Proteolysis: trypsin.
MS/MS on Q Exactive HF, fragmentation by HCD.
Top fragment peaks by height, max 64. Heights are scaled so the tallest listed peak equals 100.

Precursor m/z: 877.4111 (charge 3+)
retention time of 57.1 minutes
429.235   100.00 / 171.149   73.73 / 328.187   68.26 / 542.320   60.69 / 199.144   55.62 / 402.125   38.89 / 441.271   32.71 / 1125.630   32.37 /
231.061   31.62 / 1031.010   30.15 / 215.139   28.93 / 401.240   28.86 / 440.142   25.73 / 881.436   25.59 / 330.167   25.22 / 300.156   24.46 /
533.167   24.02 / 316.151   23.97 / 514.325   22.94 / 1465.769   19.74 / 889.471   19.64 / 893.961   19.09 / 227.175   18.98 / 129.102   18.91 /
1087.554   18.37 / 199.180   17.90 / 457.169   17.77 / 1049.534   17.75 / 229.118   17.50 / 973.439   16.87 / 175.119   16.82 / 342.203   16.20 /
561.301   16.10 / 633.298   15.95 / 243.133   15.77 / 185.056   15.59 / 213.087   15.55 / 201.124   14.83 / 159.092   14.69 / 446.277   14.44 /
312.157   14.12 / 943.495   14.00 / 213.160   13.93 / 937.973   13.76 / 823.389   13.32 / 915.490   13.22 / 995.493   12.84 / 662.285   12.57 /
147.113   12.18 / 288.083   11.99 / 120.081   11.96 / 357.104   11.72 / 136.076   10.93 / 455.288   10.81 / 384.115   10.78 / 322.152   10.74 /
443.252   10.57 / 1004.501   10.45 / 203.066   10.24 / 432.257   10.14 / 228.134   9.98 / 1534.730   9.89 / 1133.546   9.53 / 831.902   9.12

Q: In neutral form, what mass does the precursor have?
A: From (m/z − 1.00728) × 3 we get 2629.211 Da.

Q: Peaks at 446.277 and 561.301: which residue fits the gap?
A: Observed 115.024, residue mass 115.027, matched to aspartate (D).

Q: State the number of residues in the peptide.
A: A total of 24 residues.

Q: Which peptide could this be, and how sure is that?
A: DDGNMPDVPSHPQDPLGPSLDWLK
Posterior probability: 99%

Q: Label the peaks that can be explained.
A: 402.125 is b4+, 1125.630 is y10+, 231.061 is b2+, 533.167 is b5+, 316.151 is internal SLD, 1465.769 is y13+, 893.961 is y16++, 129.102 is y1-H2O+, 1049.534 is y19++, 561.301 is y4+, 633.298 is internal PDVPSH, 159.092 is imm W, 446.277 is y3+, 312.157 is internal PDV, 943.495 is y17++, 915.490 is y8+, 662.285 is internal PSHPQD, 147.113 is y1+, 288.083 is b3+, 384.115 is b4-H2O+, 322.152 is internal PSH, 203.066 is a2+

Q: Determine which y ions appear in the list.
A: y1, y3, y4, y8, y10, y13, y16, y17 and y19.